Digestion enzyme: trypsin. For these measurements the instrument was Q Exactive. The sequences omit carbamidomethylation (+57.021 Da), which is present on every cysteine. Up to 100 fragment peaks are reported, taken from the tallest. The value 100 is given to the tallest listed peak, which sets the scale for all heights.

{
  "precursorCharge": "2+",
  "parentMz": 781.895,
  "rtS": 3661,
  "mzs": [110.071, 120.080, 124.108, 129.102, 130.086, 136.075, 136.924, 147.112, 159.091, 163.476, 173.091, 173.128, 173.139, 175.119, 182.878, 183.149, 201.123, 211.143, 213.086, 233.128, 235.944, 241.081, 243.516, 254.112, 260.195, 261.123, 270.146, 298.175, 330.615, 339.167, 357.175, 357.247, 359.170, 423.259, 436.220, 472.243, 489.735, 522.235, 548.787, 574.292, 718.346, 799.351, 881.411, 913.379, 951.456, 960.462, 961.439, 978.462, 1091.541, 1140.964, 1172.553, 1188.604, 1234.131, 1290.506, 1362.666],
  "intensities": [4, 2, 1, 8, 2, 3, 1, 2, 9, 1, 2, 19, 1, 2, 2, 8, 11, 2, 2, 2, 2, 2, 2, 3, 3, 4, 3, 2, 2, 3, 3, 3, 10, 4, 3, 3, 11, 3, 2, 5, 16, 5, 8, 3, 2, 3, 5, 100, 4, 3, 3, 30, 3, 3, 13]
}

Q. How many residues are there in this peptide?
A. The peptide has 15 residues.

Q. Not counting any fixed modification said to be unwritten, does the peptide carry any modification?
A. Negative.

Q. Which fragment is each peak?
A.
  136.08 imm Y
  173.13 a2
  175.12 y1
  183.15 PI-CO internal
  201.12 b2
  211.14 PI internal
  233.13 PY-CO internal
  261.12 PY internal
  270.15 b3-H2O
  298.18 SPI internal
  357.18 b4-H2O
  472.24 b5
  489.74 y9²⁺
  574.29 y5
  718.35 y7
  881.41 y8
  960.46 y9-H2O
  961.44 y9-NH3
  978.46 y9
  1091.54 y10
  1188.60 y11
  1362.67 y13

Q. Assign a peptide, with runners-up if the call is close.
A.
#1 TVSSPIPYGSPNTSR 0.99

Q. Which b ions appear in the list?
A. b2 and b5.

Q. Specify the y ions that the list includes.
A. y1, y5, y7, y8, y9, y10, y11 and y13.